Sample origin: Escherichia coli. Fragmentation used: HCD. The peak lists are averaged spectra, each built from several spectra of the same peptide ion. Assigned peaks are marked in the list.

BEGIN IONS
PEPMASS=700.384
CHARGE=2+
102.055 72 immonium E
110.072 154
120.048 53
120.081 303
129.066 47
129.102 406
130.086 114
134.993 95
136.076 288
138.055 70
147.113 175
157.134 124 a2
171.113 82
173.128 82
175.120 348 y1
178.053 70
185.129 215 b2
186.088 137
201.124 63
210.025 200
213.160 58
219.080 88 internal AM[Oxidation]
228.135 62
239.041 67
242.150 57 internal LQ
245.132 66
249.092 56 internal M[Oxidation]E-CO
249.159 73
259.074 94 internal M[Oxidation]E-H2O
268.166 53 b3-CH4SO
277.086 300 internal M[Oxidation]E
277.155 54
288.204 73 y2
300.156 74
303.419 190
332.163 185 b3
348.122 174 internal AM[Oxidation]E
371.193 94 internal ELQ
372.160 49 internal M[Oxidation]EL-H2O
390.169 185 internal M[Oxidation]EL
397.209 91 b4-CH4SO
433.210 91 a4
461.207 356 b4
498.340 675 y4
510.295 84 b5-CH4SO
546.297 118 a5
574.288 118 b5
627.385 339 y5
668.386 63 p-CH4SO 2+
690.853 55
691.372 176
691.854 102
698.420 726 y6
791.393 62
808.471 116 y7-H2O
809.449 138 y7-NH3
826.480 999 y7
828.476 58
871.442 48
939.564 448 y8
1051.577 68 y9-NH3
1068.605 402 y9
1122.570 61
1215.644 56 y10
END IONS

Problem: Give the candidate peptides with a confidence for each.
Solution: LAM[Oxidation]ELQAEPIIR
Confidence in the match: 99%

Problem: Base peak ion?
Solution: The ion observed at m/z 826.480 is y7. It represents the last 7 residues (QAEPIIR), charge 1+.

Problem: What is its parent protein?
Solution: Uncharacterized transcriptional regulator YjhU (yjhU, P39356), residues 193 to 204.